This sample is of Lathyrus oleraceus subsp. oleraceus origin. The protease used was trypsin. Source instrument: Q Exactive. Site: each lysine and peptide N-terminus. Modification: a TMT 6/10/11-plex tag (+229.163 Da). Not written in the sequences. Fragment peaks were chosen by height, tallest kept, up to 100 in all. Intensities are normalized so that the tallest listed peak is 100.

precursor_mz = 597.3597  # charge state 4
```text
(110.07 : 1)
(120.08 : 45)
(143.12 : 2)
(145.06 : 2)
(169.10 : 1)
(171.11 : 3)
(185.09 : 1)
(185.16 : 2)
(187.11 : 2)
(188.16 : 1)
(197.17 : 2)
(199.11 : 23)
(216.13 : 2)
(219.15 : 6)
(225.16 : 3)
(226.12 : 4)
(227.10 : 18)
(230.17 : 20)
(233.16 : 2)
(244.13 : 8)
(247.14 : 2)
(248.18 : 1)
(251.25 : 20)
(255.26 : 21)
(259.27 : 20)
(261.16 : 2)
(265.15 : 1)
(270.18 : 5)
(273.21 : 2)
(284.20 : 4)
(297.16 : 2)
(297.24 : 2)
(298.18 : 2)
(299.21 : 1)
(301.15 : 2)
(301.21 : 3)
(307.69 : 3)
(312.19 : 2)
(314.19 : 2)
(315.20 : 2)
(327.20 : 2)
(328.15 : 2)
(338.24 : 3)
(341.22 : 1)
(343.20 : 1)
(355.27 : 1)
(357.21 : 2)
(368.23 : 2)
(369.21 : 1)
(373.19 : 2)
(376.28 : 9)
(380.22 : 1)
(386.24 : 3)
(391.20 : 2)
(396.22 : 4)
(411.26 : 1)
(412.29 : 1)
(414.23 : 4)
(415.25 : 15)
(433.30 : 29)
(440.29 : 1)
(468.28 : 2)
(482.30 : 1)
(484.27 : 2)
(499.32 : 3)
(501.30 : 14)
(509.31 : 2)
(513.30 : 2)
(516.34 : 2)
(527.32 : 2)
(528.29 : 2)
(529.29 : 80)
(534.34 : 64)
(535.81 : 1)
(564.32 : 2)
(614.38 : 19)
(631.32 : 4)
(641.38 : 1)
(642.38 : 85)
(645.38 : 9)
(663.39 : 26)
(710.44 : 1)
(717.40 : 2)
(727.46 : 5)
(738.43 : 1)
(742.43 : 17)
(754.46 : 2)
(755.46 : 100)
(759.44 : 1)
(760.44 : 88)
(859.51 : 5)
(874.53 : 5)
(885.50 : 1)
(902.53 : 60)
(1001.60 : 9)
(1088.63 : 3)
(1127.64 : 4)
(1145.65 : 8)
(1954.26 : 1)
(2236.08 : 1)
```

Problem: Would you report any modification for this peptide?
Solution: No, nothing to report.

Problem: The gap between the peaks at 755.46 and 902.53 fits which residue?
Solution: Observed 147.07, residue mass 147.07, matched to phenylalanine (F).

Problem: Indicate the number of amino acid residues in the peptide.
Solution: Its length is 19 residues.

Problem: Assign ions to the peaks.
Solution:
376.28,y1 +K
433.30,y2 +G
534.34,y3 +T
663.39,y4 +E
760.44,y5 +P
859.51,y6 +V
301.21,b1 +A
415.25,b2 +N
529.29,b3 +N
642.38,b4 +L
755.46,b5 +L
902.53,b6 +F
1001.60,b7 +V
1088.63,b8 +S
1145.65,b9 +G
516.34,y3-H2O
645.38,y4-H2O
742.43,y5-H2O
641.38,y11-NH3++
738.43,b5-NH3
885.50,b6-NH3
1127.64,b9-H2O
273.21,a1
501.30,a3
614.38,a4
727.46,a5
874.53,a6
143.12,internal-LG-CO
145.06,internal-SG
169.10,internal-VS-H2O
171.11,internal-LG
187.11,internal-VS
199.11,internal-PE-CO
219.15,internal-FV-CO
226.12,internal-VSG-H2O
227.10,internal-PE
233.16,internal-LF-CO
244.13,internal-VSG
247.14,internal-FV
261.16,internal-LF
270.18,internal-GVL
284.20,internal-LGL
327.20,internal-GVLG
328.15,internal-PET
341.22,internal-NLL
343.20,internal-VSGV
357.21,internal-SGVL
391.20,internal-FVSG
120.08,imm(F)
230.17,cleaved tag

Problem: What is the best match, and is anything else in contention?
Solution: {"ANNLLFVSGVLGLVPETGK": 0.99}

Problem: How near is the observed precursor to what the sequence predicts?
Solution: Calculation gives m/z 597.3582, hence an error of +2.5 ppm.

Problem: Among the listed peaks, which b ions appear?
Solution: b1, b2, b3, b4, b5, b6, b7, b8 and b9.

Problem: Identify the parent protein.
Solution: Uncharacterized protein (KIW84_054967, A0A9D5AJ66, Pisum sativum), residues 85 to 103.

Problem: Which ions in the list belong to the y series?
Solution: y1, y2, y3, y4, y5 and y6.